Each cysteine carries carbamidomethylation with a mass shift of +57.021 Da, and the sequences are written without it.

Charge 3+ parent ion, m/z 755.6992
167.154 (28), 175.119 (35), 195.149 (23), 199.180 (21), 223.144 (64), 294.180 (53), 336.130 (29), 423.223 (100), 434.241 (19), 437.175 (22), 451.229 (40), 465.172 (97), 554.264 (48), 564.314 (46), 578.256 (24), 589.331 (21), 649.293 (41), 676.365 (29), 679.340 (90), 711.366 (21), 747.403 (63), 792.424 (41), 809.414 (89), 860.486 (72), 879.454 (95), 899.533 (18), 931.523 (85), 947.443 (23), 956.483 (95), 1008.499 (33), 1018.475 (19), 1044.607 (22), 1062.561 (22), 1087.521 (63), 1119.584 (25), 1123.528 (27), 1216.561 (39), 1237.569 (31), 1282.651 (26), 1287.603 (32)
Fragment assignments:
| m/z | ion |
|---|---|
| 175.119 | y1 +R |
| 451.229 | y3 +FE |
| 564.314 | y4 +L |
| 679.340 | y5 +D |
| 792.424 | y6 +L |
| 879.454 | y7 +S |
| 1008.499 | y8 +E |
| 1123.528 | y9 +D |
| 1237.569 | y10 +N |
| 711.366 | b8-H2O |
Possible sequences:
* LGGSEVSVEGLNDESLDLFER | 0.90
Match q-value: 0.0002
Precursor neutral mass: 2264.076 Da
Residues the ladder does not order: L1-L11, F19-E20

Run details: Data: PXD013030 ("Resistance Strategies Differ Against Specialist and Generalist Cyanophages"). Sample conditions: organism: Synechococcus; treatment: uninfected. The protease used was trypsin. Fragmentation was carried out by HCD, with Q Exactive as the instrument.